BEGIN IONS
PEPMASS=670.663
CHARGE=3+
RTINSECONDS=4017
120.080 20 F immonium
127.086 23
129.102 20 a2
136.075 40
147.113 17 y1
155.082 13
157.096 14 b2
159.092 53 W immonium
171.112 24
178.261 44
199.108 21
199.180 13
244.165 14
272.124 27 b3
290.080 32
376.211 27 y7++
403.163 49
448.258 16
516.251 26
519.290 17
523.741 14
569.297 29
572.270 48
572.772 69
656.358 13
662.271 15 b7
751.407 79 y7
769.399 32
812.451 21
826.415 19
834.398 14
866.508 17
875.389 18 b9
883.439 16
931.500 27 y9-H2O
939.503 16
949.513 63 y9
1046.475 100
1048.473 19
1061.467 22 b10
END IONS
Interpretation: VGDFGDAVNWPTPGEIAHK
Certainty: highly likely, 90%
Lower-ranked matches: none
Modifications: none; Elemental formula: C91H132N24O28; Calculated monoisotopic mass: 2008.9643 Da; Backbone bonds with an ion: 7 of 18; Species: Mus musculus

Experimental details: The sample was obtained from Mus musculus. Experimental condition: material: liver; time: adult; extract: 80S ribosome (monosome) proteins. The enzyme used for digestion was trypsin. Fragmentation was carried out by HCD, with Orbitrap Fusion Lumos as the instrument.